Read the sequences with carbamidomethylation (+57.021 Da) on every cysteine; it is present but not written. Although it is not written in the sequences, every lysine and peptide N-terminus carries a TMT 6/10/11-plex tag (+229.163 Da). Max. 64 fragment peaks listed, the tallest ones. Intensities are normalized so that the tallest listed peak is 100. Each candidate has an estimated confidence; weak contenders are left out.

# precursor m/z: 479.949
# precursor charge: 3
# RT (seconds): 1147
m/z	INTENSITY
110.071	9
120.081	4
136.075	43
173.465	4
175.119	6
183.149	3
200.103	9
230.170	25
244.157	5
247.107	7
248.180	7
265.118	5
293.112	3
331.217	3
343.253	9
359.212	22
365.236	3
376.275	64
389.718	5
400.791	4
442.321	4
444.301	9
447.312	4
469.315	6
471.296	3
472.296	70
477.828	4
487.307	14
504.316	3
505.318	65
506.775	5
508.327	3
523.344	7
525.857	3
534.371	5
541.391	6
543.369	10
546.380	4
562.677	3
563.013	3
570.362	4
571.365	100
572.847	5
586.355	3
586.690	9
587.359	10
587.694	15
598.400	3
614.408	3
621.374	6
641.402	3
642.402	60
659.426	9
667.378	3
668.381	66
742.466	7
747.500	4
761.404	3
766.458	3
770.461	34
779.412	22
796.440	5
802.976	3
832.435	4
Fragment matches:
| m/z | ion |
|---|---|
| 376.275 | y1 +K |
| 505.318 | y2 +E |
| 668.381 | y3 +Y |
| 796.440 | y4 +Q |
| 359.212 | b1 +E |
| 472.296 | b2 +L |
| 571.365 | b3 +V |
| 642.402 | b4 +A |
| 770.461 | b5 +Q |
| 487.307 | y2-H2O |
| 244.157 | y2-H2O^2 |
| 779.412 | y4-NH3 |
| 389.718 | y4-H2O^2 |
| 331.217 | a1 |
| 444.301 | a2 |
| 543.369 | a3 |
| 614.408 | a4 |
| 742.466 | a5 |
| 200.103 | int. AQ |
| 265.118 | int. YE-CO |
| 293.112 | int. YE |
| 136.075 | immonium Y |
| 230.170 | cleaved tag |
Assignment: ELVAQYEK
Posterior probability: 0.99
Modifications: only the fixed ones
Chemical formula: C60[13C]8H110N12[15N]2O19
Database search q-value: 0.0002
Species: Chaetomium thermophilum
Order not shown by the fragments: none

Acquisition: The origin of the sample is Thermochaetoides thermophila. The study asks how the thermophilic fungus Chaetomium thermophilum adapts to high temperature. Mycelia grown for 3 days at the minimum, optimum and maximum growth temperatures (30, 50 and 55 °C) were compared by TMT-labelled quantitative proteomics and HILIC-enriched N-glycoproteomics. Mycelium ground in liquid nitrogen, phenol extraction, trypsin digestion, TMT-10plex labelling, high-pH reversed-phase fractionation; HILIC glycopeptide enrichment with PNGase F deglycosylation; nanoLC-MS/MS data-dependent acquisition on Orbitrap. Digest: trypsin. Instrument: Q Exactive Plus (fragmentation by HCD).